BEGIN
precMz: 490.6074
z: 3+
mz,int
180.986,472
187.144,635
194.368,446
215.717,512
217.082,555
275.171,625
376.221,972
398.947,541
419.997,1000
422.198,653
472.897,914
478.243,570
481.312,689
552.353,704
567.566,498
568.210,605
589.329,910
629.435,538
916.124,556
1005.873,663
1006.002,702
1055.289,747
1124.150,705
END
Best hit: KPIAAANGSANVTQK
Confidence: fairly confident, 90%
Other possibilities: none
Molecular formula: C62H108N20O21
Monoisotopic mass: 1468.7998 Da
Precursor mass error: +0.4 ppm
Intensity explained: 26%
Cleavages seen: 5 of 14
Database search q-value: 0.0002
From protein: Elongation factor 1 alpha-like protein (HBS1, P32769)
Location: 86-100
Observed mass: 1468.800 Da
Order not fixed by the main ion series: K1-A5, N7-A10, N11-V12, Q14-K15
What each peak is:
275.171: y(2)
376.221: y(3)
481.312: b(5)
552.353: b(6)
589.329: y(5)

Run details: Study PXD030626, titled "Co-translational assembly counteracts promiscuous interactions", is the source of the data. Species sampled: Saccharomyces cerevisiae. Sample details: material: affinity pull-down eluate. Enzyme used for proteolysis: trypsin. The experiment used Orbitrap Fusion Lumos as its mass spectrometer. Peaks come from MaxQuant's processed lists, in which most multiply charged fragments are given as 1+.